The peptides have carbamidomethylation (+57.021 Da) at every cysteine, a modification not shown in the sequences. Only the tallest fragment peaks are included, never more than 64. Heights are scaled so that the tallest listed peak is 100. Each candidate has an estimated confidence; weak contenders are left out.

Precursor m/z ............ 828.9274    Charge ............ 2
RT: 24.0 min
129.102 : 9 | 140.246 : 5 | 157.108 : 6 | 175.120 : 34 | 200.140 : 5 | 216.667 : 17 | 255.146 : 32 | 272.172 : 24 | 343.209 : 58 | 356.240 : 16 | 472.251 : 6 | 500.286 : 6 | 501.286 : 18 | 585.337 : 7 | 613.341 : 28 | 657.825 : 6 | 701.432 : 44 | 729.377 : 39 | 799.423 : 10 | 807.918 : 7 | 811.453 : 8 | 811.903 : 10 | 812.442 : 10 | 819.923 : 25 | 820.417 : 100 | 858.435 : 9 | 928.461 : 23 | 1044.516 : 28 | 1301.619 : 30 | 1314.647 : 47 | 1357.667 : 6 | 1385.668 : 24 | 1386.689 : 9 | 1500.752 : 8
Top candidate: AKRQEWESGLEAPR [0.99]
Molecular formula: C71H113N23O23; Monoisotopic mass: 1655.8380 Da; Backbone bonds with an ion: 10 of 13; From protein: Translation initiation factor IF-2 (infB, Q0RDS4); Precursor neutral mass: 1655.840 Da
Annotation:
157.11: y1-H2O
175.12: y1
200.14: b2
255.15: y2-NH3
272.17: y2
343.21: y3
356.24: b3
472.25: y4
585.34: y5
613.34: b5
657.83: b11^2
799.42: b6
819.92: precursor-H2O^2
820.42: precursor-NH3^2
858.44: y8
928.46: b7
1044.52: y9
1301.62: y11
1314.65: b11
1385.67: b12

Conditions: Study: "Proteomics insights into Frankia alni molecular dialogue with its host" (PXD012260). Sample organism: Frankia alni ACN14a. Sample conditions: strain: ACN14a. Digestion protease: trypsin. Spectra from Q Exactive.